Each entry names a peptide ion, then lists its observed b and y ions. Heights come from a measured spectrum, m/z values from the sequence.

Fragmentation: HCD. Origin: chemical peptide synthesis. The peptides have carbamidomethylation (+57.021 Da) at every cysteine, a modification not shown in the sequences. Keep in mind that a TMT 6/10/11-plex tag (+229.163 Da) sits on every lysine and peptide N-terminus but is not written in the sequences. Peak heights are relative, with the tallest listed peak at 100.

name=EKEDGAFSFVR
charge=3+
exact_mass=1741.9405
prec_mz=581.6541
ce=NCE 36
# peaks
175.12 [59] (y1)
274.19 [4] (y2)
358.74 [4] (b2++)
359.21 [9] (b1)
421.26 [1] (y3)
423.26 [12] (b3++)
480.77 [100] (b4++)
508.29 [6] (y4)
509.28 [11] (b5++)
544.80 [34] (b6++)
618.34 [41] (b7++)
655.36 [7] (y5)
661.85 [81] (b8++)
692.87 [18] (y10++)
726.39 [23] (y6)
735.39 [33] (b9++)
783.41 [60] (y7)
784.92 [29] (b10++)
898.44 [11] (y8)
1027.48 [6] (y9)
1322.70 [1] (b8)
//

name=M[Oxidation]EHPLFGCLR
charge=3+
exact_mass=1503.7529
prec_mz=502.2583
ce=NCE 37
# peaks
175.12 [12] (y1)
288.20 [4] (y2)
322.16 [14] (b3++)
370.68 [3] (b4++)
377.21 [4] (b1)
427.23 [2] (b5++)
431.73 [9] (y7++)
448.23 [3] (y3)
505.26 [28] (y4)
506.25 [20] (b2)
643.31 [25] (b3)
652.32 [100] (y5)
765.41 [40] (y6)
862.46 [30] (y7)
//

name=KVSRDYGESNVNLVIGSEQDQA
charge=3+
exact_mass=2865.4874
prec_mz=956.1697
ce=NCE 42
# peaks
218.11 [5] (y2)
294.22 [1] (b1++)
333.14 [3] (y3)
343.75 [1] (b2++)
465.32 [5] (b4++)
522.83 [23] (b5++)
587.43 [11] (b1)
604.36 [3] (b6++)
632.87 [3] (b7++)
686.50 [3] (b2)
697.40 [15] (b8++)
740.91 [8] (b9++)
773.53 [2] (b3)
797.93 [72] (b10++)
847.47 [23] (b11++)
904.49 [100] (b12++)
929.63 [1] (b4)
961.03 [12] (b13++)
1010.57 [4] (b14++)
1044.66 [4] (b5)
1594.86 [2] (b10)
//

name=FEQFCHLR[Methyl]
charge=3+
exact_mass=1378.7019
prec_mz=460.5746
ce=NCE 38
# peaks
189.13 [52] (y1)
220.14 [21] (y3++)
300.16 [9] (y4++)
302.22 [48] (y2)
373.69 [3] (y5++)
377.24 [55] (b1)
439.28 [62] (y3)
506.28 [100] (b2)
599.31 [53] (y4)
634.34 [66] (b3)
746.38 [17] (y5)
781.41 [11] (b4)
874.44 [3] (y6)
941.44 [3] (b5)
1003.48 [2] (y7)
//

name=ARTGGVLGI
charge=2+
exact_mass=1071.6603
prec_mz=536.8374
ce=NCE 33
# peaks
132.10 [14] (y1)
189.12 [40] (y2)
302.21 [14] (y3)
308.19 [2] (b4++)
336.70 [8] (b5++)
386.24 [26] (b6++)
442.78 [100] (b7++)
471.29 [75] (b8++)
515.32 [4] (y6)
672.40 [4] (b5)
771.47 [28] (b6)
884.55 [26] (b7)
941.57 [15] (b8)
//

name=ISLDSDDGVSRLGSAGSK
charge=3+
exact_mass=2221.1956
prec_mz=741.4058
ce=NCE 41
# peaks
343.25 [45] (b1)
376.28 [24] (y1)
430.29 [31] (b2)
463.31 [10] (y2)
502.81 [3] (y8++)
520.33 [26] (y3)
543.37 [11] (b3)
591.37 [13] (y4)
624.37 [100] (y11++)
658.40 [41] (b4)
678.40 [13] (y5)
681.88 [33] (y12++)
687.86 [6] (b11++)
735.42 [42] (y6)
739.39 [3] (y13++)
745.43 [5] (b5)
782.91 [27] (y14++)
840.42 [3] (y15++)
848.50 [20] (y7)
860.46 [21] (b6)
896.97 [3] (y16++)
940.48 [17] (y17++)
975.48 [25] (b7)
1032.50 [28] (b8)
1131.57 [6] (b9)
//

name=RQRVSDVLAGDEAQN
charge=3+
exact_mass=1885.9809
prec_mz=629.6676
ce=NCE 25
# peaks
133.06 [39] (y1)
261.12 [19] (y2)
332.16 [5] (y3)
461.20 [3] (y4)
486.28 [17] (b6++)
535.82 [4] (b7++)
592.36 [9] (b8++)
627.88 [11] (b9++)
656.39 [4] (b10++)
704.28 [2] (y7)
713.90 [45] (b11++)
778.42 [58] (b12++)
813.94 [100] (b13++)
877.97 [68] (b14++)
//

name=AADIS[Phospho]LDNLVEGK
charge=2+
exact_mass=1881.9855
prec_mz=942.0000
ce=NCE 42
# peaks
301.21 [33] (b1)
372.24 [17] (b2)
376.28 [41] (y1)
433.30 [49] (y2)
487.27 [100] (b3)
562.34 [27] (y3)
600.36 [14] (b4)
661.41 [16] (y4)
774.49 [7] (y5)
888.54 [14] (y6)
1003.56 [7] (y7)
//

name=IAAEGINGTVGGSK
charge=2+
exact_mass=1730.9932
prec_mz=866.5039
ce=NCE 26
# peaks
343.25 [100] (b1)
376.28 [25] (y1)
414.29 [75] (b2)
463.31 [12] (y2)
485.33 [50] (b3)
520.33 [25] (y3)
577.35 [88] (y4)
614.37 [88] (b4)
671.39 [38] (b5)
676.42 [38] (y5)
777.47 [12] (y6)
784.48 [62] (b6)
834.49 [50] (y7)
898.52 [38] (b7)
948.53 [75] (y8)
955.54 [12] (b8)
1056.59 [25] (b9)
1061.62 [12] (y9)
1118.64 [75] (y10)
1155.66 [25] (b10)
1247.68 [38] (y11)
1318.72 [38] (y12)
1389.75 [62] (y13)
//

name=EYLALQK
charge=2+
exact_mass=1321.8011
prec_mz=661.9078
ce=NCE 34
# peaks
359.21 [100] (b1)
376.28 [72] (y1)
504.33 [69] (y2)
522.28 [84] (b2)
617.42 [69] (y3)
635.36 [86] (b3)
688.46 [96] (y4)
706.40 [98] (b4)
801.54 [45] (y5)
819.48 [59] (b5)
947.54 [32] (b6)
964.60 [58] (y6)
//

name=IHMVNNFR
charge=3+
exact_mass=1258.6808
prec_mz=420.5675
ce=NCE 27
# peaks
175.12 [5] (y1)
240.66 [45] (b2++)
306.18 [29] (b3++)
322.19 [4] (y2)
325.17 [2] (y5++)
343.25 [23] (b1)
355.71 [8] (b4++)
390.69 [4] (y6++)
412.74 [7] (b5++)
436.23 [10] (y3)
459.22 [3] (y7++)
469.76 [4] (b6++)
480.31 [100] (b2)
550.27 [72] (y4)
611.35 [16] (b3)
649.34 [38] (y5)
780.38 [10] (y6)
//